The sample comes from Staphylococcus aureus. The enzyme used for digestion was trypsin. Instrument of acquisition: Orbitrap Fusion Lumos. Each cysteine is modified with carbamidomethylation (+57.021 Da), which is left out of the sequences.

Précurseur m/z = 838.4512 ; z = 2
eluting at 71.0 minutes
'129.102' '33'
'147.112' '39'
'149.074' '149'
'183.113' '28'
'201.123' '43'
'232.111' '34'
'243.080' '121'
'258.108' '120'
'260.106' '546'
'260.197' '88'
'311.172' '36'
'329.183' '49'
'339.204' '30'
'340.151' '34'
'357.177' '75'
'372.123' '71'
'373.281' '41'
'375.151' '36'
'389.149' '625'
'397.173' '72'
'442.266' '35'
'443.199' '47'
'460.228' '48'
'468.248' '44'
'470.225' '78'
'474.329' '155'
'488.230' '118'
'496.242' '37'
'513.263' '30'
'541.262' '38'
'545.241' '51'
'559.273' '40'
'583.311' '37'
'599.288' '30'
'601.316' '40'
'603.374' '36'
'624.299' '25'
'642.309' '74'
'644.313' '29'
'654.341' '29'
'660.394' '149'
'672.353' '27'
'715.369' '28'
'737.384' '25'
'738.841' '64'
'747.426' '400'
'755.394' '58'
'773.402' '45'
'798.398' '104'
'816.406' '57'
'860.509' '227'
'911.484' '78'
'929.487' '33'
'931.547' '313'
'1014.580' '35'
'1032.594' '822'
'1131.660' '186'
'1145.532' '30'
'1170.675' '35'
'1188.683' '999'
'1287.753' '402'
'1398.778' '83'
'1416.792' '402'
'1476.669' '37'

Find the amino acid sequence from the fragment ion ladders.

Since the precursor at m/z 838.4512 has charge 2+, its neutral mass is 1674.888 Da.

y ladder from the C-terminus, baseline water + proton = 19.018:
y1 147.112: +128.094 = K
y2 260.197: +113.085 = L/I
y3 373.281: +113.084 = L/I
y4 474.329: +101.048 = T
y5 603.374: +129.045 = E
y6 660.394: +57.020 = G
y7 747.426: +87.032 = S
y8 860.509: +113.083 = L/I
y9 931.547: +71.038 = A
y10 1032.594: +101.047 = T
y11 1131.660: +99.066 = V
y12 1188.683: +57.023 = G
y13 1287.753: +99.070 = V
y14 1416.792: +129.039 = E
Subtract the last y ion from the whole peptide (MH+): 259.10 = a gap, perhaps C(+57.02) + V, or M + Q

b ladder as read from the N-terminus, with a proton (1.007) as the base:
b2 260.106: +259.099 = a gap, perhaps C(+57.02) + V, or M + Q
b3 389.149: +129.043 = E
b ion 545.241: +156.092 = a gap, perhaps R, or G + V
b ion 644.313: +99.072 = V

These steps get as far as <259.099>EVGVTALSGETLLK, leaving the gaps open. I and L are not distinguished.

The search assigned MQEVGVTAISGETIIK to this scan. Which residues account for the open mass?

- MQ: calculated 259.099, observed 259.099
The whole peptide comes to 1674.886 Da, against 1674.888 measured.

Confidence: 99%
Interpreted peaks: 147.112: y1 | 260.197: y2 | 373.281: y3 | 474.329: y4 | 603.374: y5 | 660.394: y6 | 747.426: y7 | 860.509: y8 | 931.547: y9 | 1032.594: y10 | 1131.660: y11 | 1188.683: y12 | 1287.753: y13 | 1416.792: y14 | 260.106: b2 | 389.149: b3 | 545.241: b5 | 644.313: b6 | 129.102: y1-H2O | 1014.580: y10-H2O | 1170.675: y12-H2O | 1398.778: y14-H2O | 243.080: b2-NH3 | 372.123: b3-NH3 | 232.111: a2 | 183.113: internal VT-H2O | 201.123: internal VT | 258.108: internal QE | 329.183: internal GVTA | 357.177: internal QEV | 375.151: internal SGET